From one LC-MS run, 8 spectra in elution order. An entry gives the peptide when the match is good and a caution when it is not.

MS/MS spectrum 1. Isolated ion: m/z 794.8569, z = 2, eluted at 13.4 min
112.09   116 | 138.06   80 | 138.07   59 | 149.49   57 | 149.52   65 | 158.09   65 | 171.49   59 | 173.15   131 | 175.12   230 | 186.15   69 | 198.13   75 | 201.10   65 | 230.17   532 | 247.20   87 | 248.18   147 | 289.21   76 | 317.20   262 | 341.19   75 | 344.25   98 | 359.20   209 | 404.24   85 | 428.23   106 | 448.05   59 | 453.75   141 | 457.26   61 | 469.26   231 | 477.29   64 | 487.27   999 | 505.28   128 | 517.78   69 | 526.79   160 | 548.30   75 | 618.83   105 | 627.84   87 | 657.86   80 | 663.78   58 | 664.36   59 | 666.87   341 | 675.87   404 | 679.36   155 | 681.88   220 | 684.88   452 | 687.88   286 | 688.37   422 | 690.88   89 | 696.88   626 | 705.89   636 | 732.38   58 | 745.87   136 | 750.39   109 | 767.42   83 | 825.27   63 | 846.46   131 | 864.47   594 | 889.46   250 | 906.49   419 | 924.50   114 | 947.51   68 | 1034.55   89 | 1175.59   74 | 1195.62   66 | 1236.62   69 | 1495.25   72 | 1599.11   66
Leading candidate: (+229.16)-SST(+79.97)PPRQSPS(+79.97)R 0.70; else (+229.16)-SST(+79.97)PPRQS(+79.97)PSR 0.25
The doubt is over which residue is modified.
Organism: Mus musculus
Measured neutral mass: 1587.699 Da
Annotated peaks, assuming the first:
m/z 487.27: b3-H3PO4
m/z 230.17: whole tag
m/z 906.49: y8-H3PO4
m/z 317.20: b1
m/z 175.12: y1
m/z 526.79: b8-H3PO4 2+
m/z 453.75: y8-H3PO4 2+
m/z 745.87: parent-H3PO4 2+
m/z 112.09: Imm-R-NH3
m/z 428.23: y4-H3PO4
m/z 404.24: b2
m/z 289.21: a1
m/z 341.19: y3-H3PO4
m/z 158.09: y1-NH3

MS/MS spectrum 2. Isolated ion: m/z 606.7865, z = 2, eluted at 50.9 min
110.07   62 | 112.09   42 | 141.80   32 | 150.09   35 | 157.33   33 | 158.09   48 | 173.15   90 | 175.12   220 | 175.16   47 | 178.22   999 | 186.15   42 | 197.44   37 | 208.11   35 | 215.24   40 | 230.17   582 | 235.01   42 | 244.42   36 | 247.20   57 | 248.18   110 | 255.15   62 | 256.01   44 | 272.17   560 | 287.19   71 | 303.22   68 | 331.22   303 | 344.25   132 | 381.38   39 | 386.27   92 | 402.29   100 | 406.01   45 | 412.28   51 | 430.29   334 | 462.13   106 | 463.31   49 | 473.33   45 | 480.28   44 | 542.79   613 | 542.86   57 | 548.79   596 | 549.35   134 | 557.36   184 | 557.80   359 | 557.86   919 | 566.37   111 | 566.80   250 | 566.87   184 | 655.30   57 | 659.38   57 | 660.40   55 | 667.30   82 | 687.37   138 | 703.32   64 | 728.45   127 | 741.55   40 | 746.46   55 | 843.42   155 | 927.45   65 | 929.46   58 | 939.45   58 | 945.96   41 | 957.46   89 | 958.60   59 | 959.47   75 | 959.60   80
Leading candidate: (+229.16)-TVPC(+57.02)SS(+79.97)PR 0.95
Monoisotopic mass: 1211.5573 Da
Precursor mass error: +1.0 ppm
Share of listed intensity explained: 32%
Organism: Mus musculus
Measured neutral mass: 1211.558 Da
Annotated peaks:
m/z 230.17: whole tag
m/z 272.17: y2
m/z 557.80: parent-H3PO4 2+
m/z 430.29: b2
m/z 331.22: b1
m/z 175.12: y1
m/z 843.42: b6-H3PO4
m/z 687.37: b4
m/z 402.29: a2
m/z 303.22: a1
m/z 255.15: y2-NH3
m/z 412.28: b2-H2O
m/z 158.09: y1-NH3
m/z 112.09: Imm-R-NH3

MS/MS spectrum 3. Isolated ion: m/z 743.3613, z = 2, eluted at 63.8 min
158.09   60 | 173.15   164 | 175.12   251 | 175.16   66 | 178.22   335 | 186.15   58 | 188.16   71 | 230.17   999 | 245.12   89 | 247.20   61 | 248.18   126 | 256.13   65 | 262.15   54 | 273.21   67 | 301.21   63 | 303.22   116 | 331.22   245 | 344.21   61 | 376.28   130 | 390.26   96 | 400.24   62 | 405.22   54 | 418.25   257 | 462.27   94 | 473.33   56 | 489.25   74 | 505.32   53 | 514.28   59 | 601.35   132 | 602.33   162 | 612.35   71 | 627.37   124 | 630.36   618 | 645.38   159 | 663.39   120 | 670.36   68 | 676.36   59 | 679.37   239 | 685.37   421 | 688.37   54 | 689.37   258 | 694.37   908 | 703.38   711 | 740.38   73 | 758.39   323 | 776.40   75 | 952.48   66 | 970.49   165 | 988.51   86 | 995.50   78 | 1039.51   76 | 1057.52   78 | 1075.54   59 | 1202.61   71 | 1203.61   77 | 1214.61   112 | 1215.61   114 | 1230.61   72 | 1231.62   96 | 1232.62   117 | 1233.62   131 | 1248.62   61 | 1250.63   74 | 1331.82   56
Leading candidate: (+229.16)-TSPSSS(+79.97)PASLSR 0.98
Monoisotopic mass: 1484.7075 Da
Precursor mass error: +0.4 ppm
Share of listed intensity explained: 49%
Organism: Mus musculus
Measured neutral mass: 1484.708 Da
Annotated peaks:
m/z 230.17: whole tag
m/z 694.37: parent-H3PO4 2+
m/z 630.36: y6
m/z 758.39: b6-H3PO4
m/z 689.37: b5
m/z 418.25: b2
m/z 175.12: y1
m/z 331.22: b1
m/z 970.49: y10-H3PO4
m/z 602.33: b4
m/z 303.22: a1
m/z 390.26: a2
m/z 462.27: y4
m/z 245.12: y2-NH3
m/z 1057.52: y11-H3PO4
m/z 612.35: y6-H2O
m/z 256.13: int(PAS)
m/z 400.24: b2-H2O
m/z 158.09: y1-NH3
m/z 262.15: y2

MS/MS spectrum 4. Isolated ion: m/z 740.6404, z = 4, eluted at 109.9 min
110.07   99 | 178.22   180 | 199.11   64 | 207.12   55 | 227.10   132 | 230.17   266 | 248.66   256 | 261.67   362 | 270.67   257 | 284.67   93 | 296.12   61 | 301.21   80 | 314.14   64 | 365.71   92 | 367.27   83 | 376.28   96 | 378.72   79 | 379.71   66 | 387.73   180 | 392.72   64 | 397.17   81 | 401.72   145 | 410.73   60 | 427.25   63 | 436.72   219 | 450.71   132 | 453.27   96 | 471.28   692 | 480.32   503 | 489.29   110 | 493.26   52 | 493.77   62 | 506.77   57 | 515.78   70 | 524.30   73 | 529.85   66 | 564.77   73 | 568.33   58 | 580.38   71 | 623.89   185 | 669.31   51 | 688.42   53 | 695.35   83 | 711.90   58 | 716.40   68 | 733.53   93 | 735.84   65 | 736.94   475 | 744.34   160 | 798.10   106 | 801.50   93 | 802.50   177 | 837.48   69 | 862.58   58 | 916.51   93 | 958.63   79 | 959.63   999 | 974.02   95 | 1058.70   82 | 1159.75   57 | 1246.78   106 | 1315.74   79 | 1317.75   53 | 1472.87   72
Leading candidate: (+229.16)-ATS(+79.97)PPHLDGTSNPESTVPEK(+229.16)K(+229.16) 0.85; else (+229.16)-AT(+79.97)SPPHLDGTSNPESTVPEK(+229.16)K(+229.16) 0.15
The doubt is over which residue is modified.
Monoisotopic mass: 2958.5308 Da
Precursor mass error: +0.6 ppm
Share of listed intensity explained: 62%
Organism: Mus musculus
Measured neutral mass: 2958.532 Da
Annotated peaks, assuming the first:
m/z 959.63: y4
m/z 471.28: b3-H3PO4
m/z 480.32: y4 2+
m/z 736.94: y9 2+
m/z 230.17: whole tag
m/z 623.89: y7 2+
m/z 744.34: b12 2+
m/z 401.72: b6-H3PO4 2+
m/z 227.10: int(PE)
m/z 450.71: b6 2+
m/z 1246.78: y7
m/z 110.07: Imm-H
m/z 376.28: y1
m/z 974.02: y14 2+
m/z 916.51: y13 2+
m/z 733.53: y2
m/z 367.27: y2 2+
m/z 695.35: b12-H3PO4 2+
m/z 1058.70: y5
m/z 301.21: b1
m/z 564.77: b8 2+
m/z 1472.87: y9
m/z 580.38: y6 2+
m/z 515.78: b8-H3PO4 2+
m/z 837.48: y11 2+
m/z 529.85: y5 2+
m/z 199.11: int(PE-CO)
m/z 314.14: int(PES)
m/z 296.12: int(PES-H2O)
m/z 568.33: b4-H3PO4
m/z 862.58: y3
m/z 1159.75: y6
m/z 688.42: y8 2+

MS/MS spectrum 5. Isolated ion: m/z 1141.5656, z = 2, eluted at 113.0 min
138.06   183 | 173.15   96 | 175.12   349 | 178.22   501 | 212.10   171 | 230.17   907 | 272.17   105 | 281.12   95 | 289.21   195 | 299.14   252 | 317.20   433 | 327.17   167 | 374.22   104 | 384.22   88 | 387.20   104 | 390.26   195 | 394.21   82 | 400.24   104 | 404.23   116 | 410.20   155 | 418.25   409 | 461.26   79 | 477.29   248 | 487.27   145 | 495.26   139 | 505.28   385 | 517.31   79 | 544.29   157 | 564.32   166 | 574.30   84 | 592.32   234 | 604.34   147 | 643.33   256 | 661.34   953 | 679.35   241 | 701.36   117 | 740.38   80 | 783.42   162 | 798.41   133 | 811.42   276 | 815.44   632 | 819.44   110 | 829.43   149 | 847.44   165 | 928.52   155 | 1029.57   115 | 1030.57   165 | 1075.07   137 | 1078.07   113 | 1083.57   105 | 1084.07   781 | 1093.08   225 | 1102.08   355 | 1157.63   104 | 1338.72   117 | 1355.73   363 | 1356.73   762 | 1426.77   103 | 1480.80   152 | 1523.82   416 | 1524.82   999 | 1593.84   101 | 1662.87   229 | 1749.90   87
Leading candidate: (+229.16)-STSSS(+79.97)PAPTQTLPNSITQR 0.98
Monoisotopic mass: 2281.1154 Da
Precursor mass error: +0.5 ppm
Share of listed intensity explained: 54%
Organism: Mus musculus
Measured neutral mass: 2281.117 Da
Annotated peaks:
m/z 661.34: b5-H3PO4
m/z 230.17: whole tag
m/z 815.44: y7
m/z 317.20: b1
m/z 1523.82: y14
m/z 418.25: b2
m/z 505.28: b3
m/z 1355.73: y12
m/z 175.12: y1
m/z 299.14: int(PNS)
m/z 477.29: a3
m/z 592.32: b4
m/z 390.26: a2
m/z 289.21: a1
m/z 212.10: int(PN)
m/z 327.17: int(PTQ)
m/z 564.32: a4
m/z 928.52: y8
m/z 829.43: b7-H3PO4
m/z 604.34: y5
m/z 487.27: b3-H2O
m/z 495.26: int(PAPTQ)
m/z 798.41: y7-NH3
m/z 701.36: y6-NH3
m/z 404.23: y3
m/z 1029.57: y9
m/z 1157.63: y10
m/z 400.24: b2-H2O
m/z 387.20: y3-NH3
m/z 1426.77: y13
m/z 281.12: int(PNS-H2O)
m/z 574.30: b4-H2O
m/z 517.31: y4

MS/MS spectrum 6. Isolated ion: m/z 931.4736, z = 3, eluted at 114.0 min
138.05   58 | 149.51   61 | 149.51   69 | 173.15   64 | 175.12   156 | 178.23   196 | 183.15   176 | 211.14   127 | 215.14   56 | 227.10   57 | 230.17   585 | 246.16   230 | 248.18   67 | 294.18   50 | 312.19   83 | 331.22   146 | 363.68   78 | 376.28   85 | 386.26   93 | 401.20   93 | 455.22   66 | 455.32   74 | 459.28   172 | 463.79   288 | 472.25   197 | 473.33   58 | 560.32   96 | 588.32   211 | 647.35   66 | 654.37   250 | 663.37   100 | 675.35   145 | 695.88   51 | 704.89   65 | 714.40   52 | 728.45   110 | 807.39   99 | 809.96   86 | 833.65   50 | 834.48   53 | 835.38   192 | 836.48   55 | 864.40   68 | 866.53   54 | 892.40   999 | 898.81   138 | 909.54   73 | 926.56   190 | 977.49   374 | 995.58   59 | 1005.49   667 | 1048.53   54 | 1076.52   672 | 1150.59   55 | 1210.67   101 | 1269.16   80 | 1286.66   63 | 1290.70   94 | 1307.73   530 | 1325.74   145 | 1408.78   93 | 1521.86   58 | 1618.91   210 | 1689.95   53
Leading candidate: (+229.16)-TQESC(+57.02)GIAPLTPSQS(+79.97)PK(+229.16)PEAR 0.95
Monoisotopic mass: 2791.3981 Da
Precursor mass error: +0.3 ppm
Share of listed intensity explained: 82%
Organism: Mus musculus
Measured neutral mass: 2791.399 Da
Annotated peaks:
m/z 892.40: b6
m/z 1076.52: b8
m/z 1005.49: b7
m/z 230.17: whole tag
m/z 1307.73: y10-H3PO4
m/z 977.49: a7
m/z 463.79: y6 2+
m/z 654.37: y10-H3PO4 2+
m/z 246.16: y2
m/z 588.32: b3
m/z 1618.91: y13-H3PO4
m/z 472.25: y4
m/z 835.38: b5
m/z 926.56: y6
m/z 183.15: int(PL-CO)
m/z 459.28: b2
m/z 175.12: y1
m/z 331.22: b1
m/z 675.35: b4
m/z 898.81: parent-H3PO4 3+
m/z 211.14: int(PL)
m/z 1210.67: y9-H3PO4
m/z 807.39: a5
m/z 560.32: a3
m/z 1408.78: y11-H3PO4
m/z 809.96: y13-H3PO4 2+
m/z 312.19: int(PLT)
m/z 455.32: int(PK(+229.16))
m/z 909.54: y6-NH3
m/z 864.40: a6
m/z 455.22: y4-NH3
m/z 647.35: a4
m/z 704.89: y11-H3PO4 2+
m/z 1286.66: b10
m/z 995.58: y7-H3PO4
m/z 1521.86: y12-H3PO4
m/z 227.10: int(PE)
m/z 215.14: int(LT)
m/z 1048.53: a8
m/z 1689.95: y14-H3PO4
m/z 294.18: int(PLT-H2O)

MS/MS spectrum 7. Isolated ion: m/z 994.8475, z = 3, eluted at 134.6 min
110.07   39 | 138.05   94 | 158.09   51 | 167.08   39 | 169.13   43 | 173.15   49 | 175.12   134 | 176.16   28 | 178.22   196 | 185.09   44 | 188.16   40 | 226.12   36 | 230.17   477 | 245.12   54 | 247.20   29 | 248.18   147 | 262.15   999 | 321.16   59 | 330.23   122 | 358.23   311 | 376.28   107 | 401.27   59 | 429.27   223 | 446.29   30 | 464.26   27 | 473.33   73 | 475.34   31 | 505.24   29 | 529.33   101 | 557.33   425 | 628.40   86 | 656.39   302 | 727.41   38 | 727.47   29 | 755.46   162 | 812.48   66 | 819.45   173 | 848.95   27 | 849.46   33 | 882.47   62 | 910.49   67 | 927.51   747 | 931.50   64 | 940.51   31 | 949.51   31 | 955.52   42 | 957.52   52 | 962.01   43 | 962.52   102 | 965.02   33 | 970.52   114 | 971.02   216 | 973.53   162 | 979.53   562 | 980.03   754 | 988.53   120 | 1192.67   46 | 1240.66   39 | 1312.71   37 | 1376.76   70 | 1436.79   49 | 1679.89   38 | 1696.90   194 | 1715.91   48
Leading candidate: (+229.16)-QAQVVGDPPGS(+79.97)PSPVQRPTTLALDSR 0.98
Monoisotopic mass: 2981.5175 Da
Precursor mass error: +1.1 ppm
Share of listed intensity explained: 73%
Organism: Mus musculus
Measured neutral mass: 2981.521 Da
Annotated peaks:
m/z 262.15: y2
m/z 980.03: y19-H3PO4 2+ isotope
m/z 927.51: b7
m/z 979.53: y19-H3PO4 2+
m/z 230.17: whole tag
m/z 557.33: b3
m/z 358.23: b1
m/z 656.39: b4
m/z 429.27: b2
m/z 819.45: y15 2+
m/z 755.46: b5
m/z 973.53: y9
m/z 175.12: y1
m/z 330.23: a1
m/z 529.33: a3
m/z 628.40: a4
m/z 910.49: b7-NH3
m/z 812.48: b6
m/z 882.47: y17-H3PO4 2+
m/z 401.27: a2
m/z 245.12: y2-NH3
m/z 158.09: y1-NH3
m/z 1436.79: y13-NH3
m/z 185.09: int(PS)
m/z 955.52: y9-H2O
m/z 167.08: int(PS-H2O)
m/z 1240.66: y11-NH3
m/z 727.41: y13 2+
m/z 727.47: a5

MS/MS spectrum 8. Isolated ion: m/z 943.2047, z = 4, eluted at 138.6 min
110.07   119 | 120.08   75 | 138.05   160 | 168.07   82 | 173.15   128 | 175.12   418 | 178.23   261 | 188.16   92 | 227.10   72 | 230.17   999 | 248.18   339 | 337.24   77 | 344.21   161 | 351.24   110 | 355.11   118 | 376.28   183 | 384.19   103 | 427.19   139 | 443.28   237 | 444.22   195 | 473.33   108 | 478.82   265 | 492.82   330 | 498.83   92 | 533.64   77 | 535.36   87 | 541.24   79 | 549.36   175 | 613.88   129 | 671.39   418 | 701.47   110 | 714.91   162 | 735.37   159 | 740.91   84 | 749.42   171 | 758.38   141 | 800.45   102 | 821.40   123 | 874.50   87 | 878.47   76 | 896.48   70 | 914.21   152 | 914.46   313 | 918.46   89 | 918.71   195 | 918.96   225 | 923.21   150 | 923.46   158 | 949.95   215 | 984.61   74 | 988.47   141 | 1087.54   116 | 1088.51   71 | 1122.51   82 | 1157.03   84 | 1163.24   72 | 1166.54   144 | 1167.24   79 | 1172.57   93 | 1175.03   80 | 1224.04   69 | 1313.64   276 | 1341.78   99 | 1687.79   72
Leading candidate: (+229.16)-NK(+229.16)PSVLEDSS(+79.97)FEGAEGDRPEVTESINPGDR 0.95
Monoisotopic mass: 3768.7886 Da
Precursor mass error: +0.3 ppm
Share of listed intensity explained: 57%
Organism: Mus musculus
Measured neutral mass: 3768.790 Da
Annotated peaks:
m/z 230.17: whole tag
m/z 175.12: y1
m/z 671.39: b8 2+
m/z 492.82: b5 2+
m/z 1313.64: y12
m/z 443.28: b4 2+
m/z 918.96: parent-H3PO4 4+ isotope
m/z 949.95: y18 2+
m/z 444.22: y4
m/z 918.71: parent-H3PO4 4+
m/z 549.36: b6 2+
m/z 749.42: b10-H3PO4 2+
m/z 714.91: b9 2+
m/z 344.21: b1
m/z 735.37: y13 2+
m/z 988.47: y9
m/z 758.38: y7
m/z 427.19: y4-NH3
m/z 613.88: b7 2+
m/z 821.40: y15 2+
m/z 1087.54: y10
m/z 351.24: b2 2+
m/z 701.47: b2
m/z 1341.78: b8
m/z 1122.51: y21-H3PO4 2+
m/z 541.24: y5-NH3
m/z 120.08: Imm-F
m/z 227.10: int(PE)

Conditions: This sample is of Mus musculus origin. Phosphoproteomic comparison of IRE1 knockout mouse embryonic fibroblasts with knockout cells re-expressing HA-tagged IRE1, grown in 25 mM glucose medium. Biological replicates of both genotypes were TMT-labelled, pooled and analysed in a single multiplexed run after phosphopeptide enrichment. Sample conditions: strain: mouse embryonic fibroblasts; material: cells; medium: 25 mM glucose medium; extract: Fe-NTA phosphopeptide enrichment; mixed genotypes: IRE1 knockout and IRE1 knockout with IRE1-HA re-expression. Proteins were cut into peptides with trypsin. Instrument: Orbitrap Fusion Lumos (fragmentation by HCD).